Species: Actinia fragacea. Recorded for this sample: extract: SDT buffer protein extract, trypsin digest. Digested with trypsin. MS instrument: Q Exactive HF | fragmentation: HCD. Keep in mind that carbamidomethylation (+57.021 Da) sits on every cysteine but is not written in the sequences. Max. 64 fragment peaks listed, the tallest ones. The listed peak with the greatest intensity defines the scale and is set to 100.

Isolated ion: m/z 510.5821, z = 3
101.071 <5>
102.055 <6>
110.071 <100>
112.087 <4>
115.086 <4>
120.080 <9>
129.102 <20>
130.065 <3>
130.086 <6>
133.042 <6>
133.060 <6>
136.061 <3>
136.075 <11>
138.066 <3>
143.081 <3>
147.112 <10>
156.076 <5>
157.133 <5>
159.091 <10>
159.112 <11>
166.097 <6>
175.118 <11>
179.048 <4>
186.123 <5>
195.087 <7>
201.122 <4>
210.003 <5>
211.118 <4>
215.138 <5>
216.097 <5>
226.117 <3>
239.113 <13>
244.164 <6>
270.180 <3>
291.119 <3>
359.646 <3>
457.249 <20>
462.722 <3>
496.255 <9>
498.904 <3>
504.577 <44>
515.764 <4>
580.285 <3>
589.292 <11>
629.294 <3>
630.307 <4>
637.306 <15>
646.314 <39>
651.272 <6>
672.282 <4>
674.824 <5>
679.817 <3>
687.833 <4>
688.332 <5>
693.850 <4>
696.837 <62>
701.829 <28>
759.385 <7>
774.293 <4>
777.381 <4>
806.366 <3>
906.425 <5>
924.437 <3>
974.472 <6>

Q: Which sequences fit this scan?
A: HTNWSQYRPGAGR (prob. 99%)

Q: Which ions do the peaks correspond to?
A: 101.07: imm. Q, 110.07: imm. H, 112.09: imm. R-NH3, 136.08: imm. Y, 159.09: imm. W, 175.12: y1, 211.12: a2, 216.10: internal TN, 226.12: internal PGA, 239.11: b2, 457.25: y5, 496.26: y9++, 504.58: precursor-H2O+++, 580.29: y10-H2O++, 589.29: y10++, 637.31: y11-H2O++, 646.31: y11++, 687.83: y12-H2O++, 688.33: y12-H2O++ isotope, 696.84: y12++, 759.39: y7-NH3, 974.47: y9-NH3

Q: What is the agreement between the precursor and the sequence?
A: The error is -2.5 ppm, given a calculated m/z of 510.5834.